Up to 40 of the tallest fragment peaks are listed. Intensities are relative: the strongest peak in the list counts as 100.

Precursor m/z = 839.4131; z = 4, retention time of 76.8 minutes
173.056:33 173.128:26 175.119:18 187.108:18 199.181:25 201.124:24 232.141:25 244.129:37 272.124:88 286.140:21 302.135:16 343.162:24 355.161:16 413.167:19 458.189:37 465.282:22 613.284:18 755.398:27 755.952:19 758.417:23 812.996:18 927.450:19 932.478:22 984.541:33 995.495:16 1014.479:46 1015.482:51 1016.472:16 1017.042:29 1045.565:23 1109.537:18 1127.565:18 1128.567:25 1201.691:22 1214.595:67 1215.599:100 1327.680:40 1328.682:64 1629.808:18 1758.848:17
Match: (ac)-LGNVTADKDGVADVSIEDSVISLSGDHC(cam)IIGR
Confidence: probable
PTMs: acetylation on the N-terminus and carbamidomethylation on C28; Precursor error: -5.2 ppm; Intensity explained: 54%; Bond coverage: 8 of 31; Protein: Superoxide dismutase [Cu-Zn] (SOD1, P00441); Protein positions: 85-116; Organism: Homo sapiens
Ions assigned:
175.119: y1
232.141: y2
272.124: internal DGV
286.140: internal VAD
302.135: internal DVS
343.162: internal DGVA
755.398: y6
927.450: y8
1014.479: y9
1015.482: y9 isotope
1127.565: y10
1128.567: y10 isotope
1214.595: y11
1215.599: y11 isotope
1327.680: y12
1328.682: y12 isotope

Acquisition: Sample species: Homo sapiens. The sample: clinical group: histologically normal; time: fetal; material: gut; extract: SDS-PAGE gel protein fractionation; method: gel fractionation, LTQ Orbitrap Velos; fraction: 22. Fragmentation was carried out by HCD.